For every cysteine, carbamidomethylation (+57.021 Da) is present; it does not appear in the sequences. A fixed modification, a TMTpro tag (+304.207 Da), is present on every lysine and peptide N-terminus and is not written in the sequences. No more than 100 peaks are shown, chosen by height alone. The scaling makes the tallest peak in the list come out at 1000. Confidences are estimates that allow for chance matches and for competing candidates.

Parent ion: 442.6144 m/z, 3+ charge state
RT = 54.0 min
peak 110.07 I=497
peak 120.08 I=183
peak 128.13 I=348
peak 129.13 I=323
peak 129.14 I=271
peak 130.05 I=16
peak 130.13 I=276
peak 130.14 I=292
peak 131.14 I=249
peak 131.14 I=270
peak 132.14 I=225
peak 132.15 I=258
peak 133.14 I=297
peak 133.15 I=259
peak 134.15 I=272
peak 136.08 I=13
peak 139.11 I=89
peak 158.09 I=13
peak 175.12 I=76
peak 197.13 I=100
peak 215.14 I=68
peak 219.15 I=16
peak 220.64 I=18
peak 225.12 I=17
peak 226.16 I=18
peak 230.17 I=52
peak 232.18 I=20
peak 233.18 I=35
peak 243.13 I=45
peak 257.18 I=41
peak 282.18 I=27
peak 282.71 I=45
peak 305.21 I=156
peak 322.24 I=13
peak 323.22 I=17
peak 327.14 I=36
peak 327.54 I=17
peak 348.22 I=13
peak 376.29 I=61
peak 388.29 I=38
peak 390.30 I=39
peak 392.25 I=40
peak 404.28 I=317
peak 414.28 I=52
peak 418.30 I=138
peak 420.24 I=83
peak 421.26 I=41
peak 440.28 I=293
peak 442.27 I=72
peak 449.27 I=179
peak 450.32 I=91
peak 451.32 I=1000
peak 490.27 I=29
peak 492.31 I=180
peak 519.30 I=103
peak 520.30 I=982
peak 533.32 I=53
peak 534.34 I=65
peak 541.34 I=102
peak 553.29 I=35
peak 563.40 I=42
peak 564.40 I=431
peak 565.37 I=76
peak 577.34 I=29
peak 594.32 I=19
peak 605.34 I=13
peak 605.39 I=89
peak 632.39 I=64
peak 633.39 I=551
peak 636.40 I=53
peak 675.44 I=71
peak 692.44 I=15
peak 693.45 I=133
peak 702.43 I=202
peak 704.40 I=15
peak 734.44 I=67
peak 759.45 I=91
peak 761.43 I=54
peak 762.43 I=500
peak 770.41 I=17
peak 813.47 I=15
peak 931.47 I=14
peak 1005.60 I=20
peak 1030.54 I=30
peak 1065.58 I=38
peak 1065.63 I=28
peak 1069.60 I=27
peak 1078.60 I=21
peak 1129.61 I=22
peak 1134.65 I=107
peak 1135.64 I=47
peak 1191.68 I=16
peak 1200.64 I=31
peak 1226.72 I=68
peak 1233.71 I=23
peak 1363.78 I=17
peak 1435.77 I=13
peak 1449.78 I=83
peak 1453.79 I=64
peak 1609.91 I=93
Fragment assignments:
451.32 → y1
226.16 → y1++
564.40 → y2
282.71 → y2++
693.45 → y3
392.25 → b1
449.27 → b2
520.30 → b3
633.39 → b4
762.43 → b5
675.44 → y3-H2O
492.31 → a3
605.39 → a4
734.44 → a5
215.14 → int LE-CO
225.12 → int LE-H2O
243.13 → int LE
305.21 → whole tag
128.13 → reporter ion
129.13 → reporter ion
129.14 → reporter ion
130.13 → reporter ion
130.14 → reporter ion
131.14 → reporter ion
131.14 → reporter ion
132.14 → reporter ion
132.15 → reporter ion
133.14 → reporter ion
133.15 → reporter ion
134.15 → reporter ion
Candidate: SGALELK
Assignment confidence: 0.98
Modifications: only the fixed ones
Chemical formula: C47[13C]14H106N10[15N]4O17
Calculated monoisotopic mass: 1324.8211 Da
Share of listed intensity explained: 64%
Cleavages seen: 6 of 6
Protein match: Obg-like ATPase 1 (Ola1, A0JPJ7)
Residues: 264-270
Precursor neutral mass: 1324.821 Da

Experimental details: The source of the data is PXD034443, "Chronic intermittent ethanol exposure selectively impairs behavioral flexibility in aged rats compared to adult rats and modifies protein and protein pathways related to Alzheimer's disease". Sample origin: Rattus norvegicus. Sample details: material: hippocampus; time: aged (70 weeks old at start); tmt mix: ethanol gavage and water gavage rats; fraction: 6. Proteins were cut into peptides with trypsin. MS used: Q Exactive HF.